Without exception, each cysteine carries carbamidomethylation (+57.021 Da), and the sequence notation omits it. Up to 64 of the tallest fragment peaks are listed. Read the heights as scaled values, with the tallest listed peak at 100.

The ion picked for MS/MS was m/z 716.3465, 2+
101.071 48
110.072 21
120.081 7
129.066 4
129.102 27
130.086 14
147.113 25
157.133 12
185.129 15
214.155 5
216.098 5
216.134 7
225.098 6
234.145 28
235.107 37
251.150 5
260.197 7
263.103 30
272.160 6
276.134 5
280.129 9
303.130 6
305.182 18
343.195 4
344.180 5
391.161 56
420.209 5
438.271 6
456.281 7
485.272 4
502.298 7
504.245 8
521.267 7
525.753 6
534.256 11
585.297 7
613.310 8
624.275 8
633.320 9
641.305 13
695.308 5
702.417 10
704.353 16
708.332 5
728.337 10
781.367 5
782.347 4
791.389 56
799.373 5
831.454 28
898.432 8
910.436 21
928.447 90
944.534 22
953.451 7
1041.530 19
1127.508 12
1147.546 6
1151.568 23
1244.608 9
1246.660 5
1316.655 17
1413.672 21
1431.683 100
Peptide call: DFQIHSAVNDASK (99%)
Molecular formula: C61H94N18O22 | Cleavages seen: 12 of 12 | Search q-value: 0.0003 | Organism: Nematostella vectensis | Stretches of unproven order: none
Peak identities:
101.071 48 imm Q
110.072 21 imm H
120.081 7 imm F
129.066 4 ?
129.102 27 y1-H2O
130.086 14 y1-NH3
147.113 25 y1
157.133 12 ?
185.129 15 ?
214.155 5 ?
216.098 5 ?
216.134 7 y2-H2O
225.098 6 internal HS
234.145 28 y2
235.107 37 a2
251.150 5 internal IH
260.197 7 ?
263.103 30 b2
272.160 6 ?
276.134 5 internal FQ
280.129 9 ?
303.130 6 ?
305.182 18 y3
343.195 4 ?
344.180 5 ?
391.161 56 b3
420.209 5 y4
438.271 6 ?
456.281 7 ?
485.272 4 ?
502.298 7 ?
504.245 8 b4
521.267 7 y10^2+
525.753 6 ?
534.256 11 y5
585.297 7 y11^2+
613.310 8 a5
624.275 8 b5-NH3
633.320 9 y6
641.305 13 b5
695.308 5 ?
702.417 10 ?
704.353 16 y7
708.332 5 ?
728.337 10 b6
781.367 5 b7-H2O
782.347 4 b7-NH3
791.389 56 y8
799.373 5 b7
831.454 28 ?
898.432 8 b8
910.436 21 y9-H2O
928.447 90 y9
944.534 22 ?
953.451 7 ?
1041.530 19 y10
1127.508 12 b10
1147.546 6 ?
1151.568 23 y11-H2O
1244.608 9 ?
1246.660 5 ?
1316.655 17 y12
1413.672 21 ?
1431.683 100 precursor

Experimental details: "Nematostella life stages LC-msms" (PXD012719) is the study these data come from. Material from Nematostella vectensis was analysed. The peptides result from digestion with trypsin. Which instrument? Q Exactive. Processing: isotope clusters collapsed and converted to charge 1; other peaks left as measured.